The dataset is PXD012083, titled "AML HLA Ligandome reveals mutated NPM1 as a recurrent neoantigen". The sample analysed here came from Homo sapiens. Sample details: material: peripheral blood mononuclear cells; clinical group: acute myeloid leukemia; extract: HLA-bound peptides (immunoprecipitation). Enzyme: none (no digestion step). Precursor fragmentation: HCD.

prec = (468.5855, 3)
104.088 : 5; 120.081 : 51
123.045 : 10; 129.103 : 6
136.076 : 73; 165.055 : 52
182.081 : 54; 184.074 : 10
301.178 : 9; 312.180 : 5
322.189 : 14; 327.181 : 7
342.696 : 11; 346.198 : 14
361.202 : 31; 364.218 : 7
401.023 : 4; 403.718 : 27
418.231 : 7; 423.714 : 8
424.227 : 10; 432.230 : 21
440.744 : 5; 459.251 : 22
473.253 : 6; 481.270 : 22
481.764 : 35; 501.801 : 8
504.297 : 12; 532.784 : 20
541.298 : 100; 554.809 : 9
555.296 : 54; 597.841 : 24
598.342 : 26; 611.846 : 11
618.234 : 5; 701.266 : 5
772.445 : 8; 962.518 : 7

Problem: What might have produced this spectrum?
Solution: SYRRKDGVFLY
Certainty: 0.99

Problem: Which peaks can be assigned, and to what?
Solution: F immonium (120.081); Y immonium (136.076); y1 (182.081); b5^2 (346.198); b6^2 (403.718); b7-NH3^2 (423.714); b7^2 (432.230); b8-NH3^2 (473.253); b8^2 (481.764); y4 (541.298); b9^2 (555.296); b10^2 (611.846); b8 (962.518)